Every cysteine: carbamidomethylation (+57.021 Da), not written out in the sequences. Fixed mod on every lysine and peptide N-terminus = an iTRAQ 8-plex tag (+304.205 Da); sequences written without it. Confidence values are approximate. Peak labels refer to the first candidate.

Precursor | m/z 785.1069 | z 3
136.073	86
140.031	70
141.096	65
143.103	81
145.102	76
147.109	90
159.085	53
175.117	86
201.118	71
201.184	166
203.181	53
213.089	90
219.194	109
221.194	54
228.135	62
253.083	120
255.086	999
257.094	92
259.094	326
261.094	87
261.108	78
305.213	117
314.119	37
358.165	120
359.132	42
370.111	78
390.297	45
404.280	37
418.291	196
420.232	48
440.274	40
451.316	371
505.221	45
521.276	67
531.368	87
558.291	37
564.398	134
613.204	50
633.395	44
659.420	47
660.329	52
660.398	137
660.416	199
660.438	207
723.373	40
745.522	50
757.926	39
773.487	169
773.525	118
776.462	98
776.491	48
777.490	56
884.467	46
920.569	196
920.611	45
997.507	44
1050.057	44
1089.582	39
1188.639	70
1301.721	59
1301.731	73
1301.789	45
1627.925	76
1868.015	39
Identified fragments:
  451.316 y1
  564.398 y2
  776.491 y4
  418.291 b1
  531.368 b2
  660.416 b3
  773.487 b4
  920.569 b5
  390.297 a1
  305.213 whole tag
Call: LLEIFLEDEGNPDIK
P(correct): 0.90
Alternatives: n/a
Chemical formula: C93[13C]14H173N23[15N]2O33
Calculated mass: 2352.3038 Da
Intensity explained: 24%
Precursor neutral mass: 2352.299 Da
Order not fixed by the main ion series: L6-N11, P12-D13

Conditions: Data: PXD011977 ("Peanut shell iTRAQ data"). Sample: Arachis hypogaea. Recorded for this sample: run type: fraction series; material: shell; extract: high-pH reversed-phase peptide fraction; itraq channels: mixed treatment conditions. For digestion, trypsin was used. The instrument in this experiment was TripleTOF 5600.